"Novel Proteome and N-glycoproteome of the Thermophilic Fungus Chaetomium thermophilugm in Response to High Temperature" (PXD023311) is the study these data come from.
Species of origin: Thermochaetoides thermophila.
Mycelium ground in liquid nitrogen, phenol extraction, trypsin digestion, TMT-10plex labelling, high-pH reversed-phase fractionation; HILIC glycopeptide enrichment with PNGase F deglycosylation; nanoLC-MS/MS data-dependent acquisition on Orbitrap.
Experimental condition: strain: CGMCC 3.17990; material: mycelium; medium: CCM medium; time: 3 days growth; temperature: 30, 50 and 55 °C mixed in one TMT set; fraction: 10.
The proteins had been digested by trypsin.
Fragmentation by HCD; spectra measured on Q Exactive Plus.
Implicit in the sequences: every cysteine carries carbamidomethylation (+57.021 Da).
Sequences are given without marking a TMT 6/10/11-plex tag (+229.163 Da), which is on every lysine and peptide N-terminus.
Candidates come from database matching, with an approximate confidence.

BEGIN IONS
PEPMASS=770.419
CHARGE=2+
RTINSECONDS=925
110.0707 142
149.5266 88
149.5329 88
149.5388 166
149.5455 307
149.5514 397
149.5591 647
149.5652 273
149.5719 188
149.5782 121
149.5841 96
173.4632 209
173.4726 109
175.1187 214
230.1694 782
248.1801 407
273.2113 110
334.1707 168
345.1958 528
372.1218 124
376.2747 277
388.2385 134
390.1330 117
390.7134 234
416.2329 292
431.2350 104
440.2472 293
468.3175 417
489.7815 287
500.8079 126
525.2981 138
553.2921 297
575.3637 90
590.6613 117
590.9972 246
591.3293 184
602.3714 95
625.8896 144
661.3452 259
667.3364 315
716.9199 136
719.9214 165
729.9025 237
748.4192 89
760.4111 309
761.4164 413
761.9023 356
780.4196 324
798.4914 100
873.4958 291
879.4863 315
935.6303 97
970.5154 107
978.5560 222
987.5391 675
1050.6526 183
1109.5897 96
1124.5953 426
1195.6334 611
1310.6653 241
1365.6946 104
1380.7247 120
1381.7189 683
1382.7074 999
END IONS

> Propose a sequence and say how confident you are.
DAHNIVVMAQGR (confidence 99%)

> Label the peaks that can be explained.
ion	m/z
immonium H	110.0707
y1	175.1187
cleaved tag	230.1694
b1	345.1958
a2	388.2385
b2	416.2329
y4	431.2350
b6++	440.2472
b7++	489.7815
a3	525.2981
b3	553.2921
y6	661.3452
b4	667.3364
y7	760.4111
parent-H2O++	761.4164
parent-NH3++	761.9023
b5	780.4196
y8	873.4958
b6	879.4863
y9-NH3	970.5154
b7	978.5560
y9	987.5391
b8	1109.5897
y10	1124.5953
y11	1195.6334

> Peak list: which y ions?
y1, y4, y6, y7, y8, y9, y10 and y11.

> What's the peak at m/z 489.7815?
mz=489.7815; ion=b7++; description=the first 7 residues (DAHNIVV), charge 2+

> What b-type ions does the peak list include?
b1, b2, b3, b4, b5, b6, b7 and b8.